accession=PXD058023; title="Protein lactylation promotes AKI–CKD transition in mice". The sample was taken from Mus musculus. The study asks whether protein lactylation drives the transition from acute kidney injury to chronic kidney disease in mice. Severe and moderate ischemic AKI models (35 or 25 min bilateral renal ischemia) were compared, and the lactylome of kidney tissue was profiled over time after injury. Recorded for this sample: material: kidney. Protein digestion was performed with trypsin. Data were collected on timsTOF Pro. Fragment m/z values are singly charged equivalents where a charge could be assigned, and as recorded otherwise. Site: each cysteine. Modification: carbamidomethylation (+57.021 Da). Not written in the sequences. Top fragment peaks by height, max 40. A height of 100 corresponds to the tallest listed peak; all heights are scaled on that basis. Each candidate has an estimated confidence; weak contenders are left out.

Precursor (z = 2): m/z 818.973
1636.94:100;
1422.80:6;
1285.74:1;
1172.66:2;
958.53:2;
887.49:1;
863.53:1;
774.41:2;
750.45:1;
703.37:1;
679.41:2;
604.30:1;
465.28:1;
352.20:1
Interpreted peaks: {"352.20": "b3", "465.28": "b4", "604.30": "y5", "679.41": "b5", "703.37": "y6", "750.45": "b6", "774.41": "y7", "863.53": "b7", "887.49": "y8", "958.53": "y9", "1172.66": "y10", "1285.74": "y11", "1422.80": "y12", "1636.94": "precursor"}
Candidate: TLHIK(+86.04)ALAVSDLNR [good, 90%]
Calculated mass: 1635.9308 Da; Backbone bonds with an ion: 8 of 13; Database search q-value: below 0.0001; Residues the ladder does not order: T1-L2, S10-R14